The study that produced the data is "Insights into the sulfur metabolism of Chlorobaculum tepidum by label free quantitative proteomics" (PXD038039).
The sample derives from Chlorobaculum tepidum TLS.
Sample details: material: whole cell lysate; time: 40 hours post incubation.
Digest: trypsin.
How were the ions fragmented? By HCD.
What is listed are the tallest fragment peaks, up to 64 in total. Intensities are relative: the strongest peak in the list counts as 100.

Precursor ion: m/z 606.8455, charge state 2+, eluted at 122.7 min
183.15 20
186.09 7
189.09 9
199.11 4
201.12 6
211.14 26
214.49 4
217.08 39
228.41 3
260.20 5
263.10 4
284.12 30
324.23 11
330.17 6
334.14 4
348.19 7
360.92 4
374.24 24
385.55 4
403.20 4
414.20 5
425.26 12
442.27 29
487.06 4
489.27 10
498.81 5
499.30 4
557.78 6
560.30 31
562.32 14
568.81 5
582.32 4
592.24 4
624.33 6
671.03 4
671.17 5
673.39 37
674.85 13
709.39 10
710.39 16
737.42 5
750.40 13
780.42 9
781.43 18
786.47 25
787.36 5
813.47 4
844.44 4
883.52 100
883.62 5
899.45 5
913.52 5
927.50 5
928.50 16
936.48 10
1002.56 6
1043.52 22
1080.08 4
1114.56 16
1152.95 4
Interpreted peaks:
* 183.15 = IP-CO internal
* 189.09 = a2
* 211.14 = IP internal
* 217.08 = b2
* 260.20 = y2
* 324.23 = IPL internal
* 330.17 = b3
* 374.24 = y4
* 442.27 = y9(2+)
* 489.27 = y5
* 498.81 = y10(2+)
* 560.30 = y6
* 673.39 = y7
* 786.47 = y8
* 883.52 = y9
Plausible peptides:
#1 TDIPLIADGGIK	firm, 99%
PTMs: none | Share of listed intensity explained: 52% | Bonds covered: 8 of 11 | Protein: Inosine-5'-monophosphate dehydrogenase (guaB, Q8KCW4) | Neutral mass: 1211.676 Da | Order taken from the database: T1-D2, I11-K12